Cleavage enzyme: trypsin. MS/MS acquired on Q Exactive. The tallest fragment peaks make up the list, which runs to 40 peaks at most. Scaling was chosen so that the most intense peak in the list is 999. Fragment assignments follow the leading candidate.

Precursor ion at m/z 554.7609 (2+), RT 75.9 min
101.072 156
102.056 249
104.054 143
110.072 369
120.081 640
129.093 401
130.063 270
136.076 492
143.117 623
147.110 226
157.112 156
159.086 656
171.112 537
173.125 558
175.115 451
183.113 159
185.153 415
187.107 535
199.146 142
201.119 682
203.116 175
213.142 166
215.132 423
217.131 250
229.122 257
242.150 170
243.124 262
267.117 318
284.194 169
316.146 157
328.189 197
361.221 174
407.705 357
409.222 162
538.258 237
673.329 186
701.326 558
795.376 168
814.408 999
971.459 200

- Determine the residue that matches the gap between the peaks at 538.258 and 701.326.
  The residue mass of tyrosine (Y) is 163.063, which matches the gap of 163.068.

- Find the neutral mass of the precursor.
  Neutral mass = 2 × (m/z − 1.00728) = 1107.507 Da.

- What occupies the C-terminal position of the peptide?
  That is arginine (R).

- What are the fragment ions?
  409.22 [y3 +YAR] | 538.26 [y4 +E] | 701.33 [y5 +Y] | 814.41 [y6 +L] | 407.71 [y6^2] | 267.12 [a2] | 102.06 [imm E] | 104.05 [imm M] | 120.08 [imm F] | 136.08 [imm Y]

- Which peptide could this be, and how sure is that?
  M[Oxidation]FLYEYAR
Probability correct: 99%

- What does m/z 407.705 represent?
  The ion y6^2 gives the peak at m/z 407.705; it corresponds to the last 6 residues (LYEYAR), charge 2+.

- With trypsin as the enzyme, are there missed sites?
  No, none.

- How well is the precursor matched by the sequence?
  Theoretical m/z 554.7602; mass error +1.2 ppm.